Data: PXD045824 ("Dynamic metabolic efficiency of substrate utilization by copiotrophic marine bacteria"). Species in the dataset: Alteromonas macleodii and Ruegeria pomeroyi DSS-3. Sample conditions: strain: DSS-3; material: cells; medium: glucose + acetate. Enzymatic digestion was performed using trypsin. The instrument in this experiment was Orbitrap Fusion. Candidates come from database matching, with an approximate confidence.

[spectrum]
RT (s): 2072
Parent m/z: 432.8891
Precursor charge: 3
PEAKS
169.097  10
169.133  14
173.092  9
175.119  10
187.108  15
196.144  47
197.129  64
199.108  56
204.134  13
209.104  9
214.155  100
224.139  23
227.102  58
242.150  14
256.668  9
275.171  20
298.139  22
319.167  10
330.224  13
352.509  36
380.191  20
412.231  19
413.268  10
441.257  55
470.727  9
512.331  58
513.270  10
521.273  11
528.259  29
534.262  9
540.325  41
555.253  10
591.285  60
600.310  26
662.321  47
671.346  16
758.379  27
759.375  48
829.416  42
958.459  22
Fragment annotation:
187.11	y2-NH3
204.13	y2
214.16	a2
224.14	b2-H2O
242.15	b2
275.17	y3
298.14	int(PEA)
352.51	y11³⁺
412.23	y4
470.73	y10-H2O²⁺
521.27	b5-H2O
528.26	y11²⁺
600.31	y6
671.35	y7
758.38	y8
829.42	y9
958.46	y10
Suggested sequence: QIPEASASTHAGK (0.99)
Modified residues: none | Chemical formula: C54H89N17O20 | Monoisotopic mass: 1295.6470 Da | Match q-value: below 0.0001 | Protein match: D-3-phosphoglycerate dehydrogenase (serA, Q5LN57) | Organism: Ruegeria pomeroyi | Order not fixed by the main ion series: Q1-I2, S8-T9, G12-K13
Another precursor seems to contribute: GRVQVPAGSQSGR, 3+, precursor 433.57. Ions: y1 175.12, b4 441.26, y5 534.26, b5 540.33, y6 591.29, y7 662.32, y8 759.38